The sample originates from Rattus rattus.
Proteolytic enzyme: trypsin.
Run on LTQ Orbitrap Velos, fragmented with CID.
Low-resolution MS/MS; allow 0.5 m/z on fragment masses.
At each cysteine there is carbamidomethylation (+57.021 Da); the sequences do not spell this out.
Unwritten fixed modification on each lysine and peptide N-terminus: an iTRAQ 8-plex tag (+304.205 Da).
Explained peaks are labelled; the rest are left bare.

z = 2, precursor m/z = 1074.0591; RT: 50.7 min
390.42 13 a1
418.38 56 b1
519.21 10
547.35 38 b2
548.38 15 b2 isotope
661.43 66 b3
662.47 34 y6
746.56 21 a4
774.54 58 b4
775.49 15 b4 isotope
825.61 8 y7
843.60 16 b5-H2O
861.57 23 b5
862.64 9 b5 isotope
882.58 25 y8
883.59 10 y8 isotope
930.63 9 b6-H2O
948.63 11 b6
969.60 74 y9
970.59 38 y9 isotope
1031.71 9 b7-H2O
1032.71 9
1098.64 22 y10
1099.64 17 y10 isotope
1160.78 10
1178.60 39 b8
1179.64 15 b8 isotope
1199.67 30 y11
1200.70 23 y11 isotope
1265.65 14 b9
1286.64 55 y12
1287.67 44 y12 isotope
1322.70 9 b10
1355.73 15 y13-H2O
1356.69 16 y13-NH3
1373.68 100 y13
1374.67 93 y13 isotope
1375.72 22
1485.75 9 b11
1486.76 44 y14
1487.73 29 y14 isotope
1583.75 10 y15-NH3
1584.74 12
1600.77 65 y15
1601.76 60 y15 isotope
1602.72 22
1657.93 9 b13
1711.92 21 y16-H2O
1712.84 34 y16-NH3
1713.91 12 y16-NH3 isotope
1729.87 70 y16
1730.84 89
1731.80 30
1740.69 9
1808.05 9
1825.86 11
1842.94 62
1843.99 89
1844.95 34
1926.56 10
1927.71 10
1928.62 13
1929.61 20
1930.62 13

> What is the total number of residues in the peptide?
17 residues in total.

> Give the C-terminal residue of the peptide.
R (arginine).

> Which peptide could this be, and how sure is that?
LENLSSTESGYTATLTR (confidence 99%)

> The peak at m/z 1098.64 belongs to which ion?
m/z 1098.64 is labelled y10, which refers to the last 10 residues (ESGYTATLTR), charge 1+.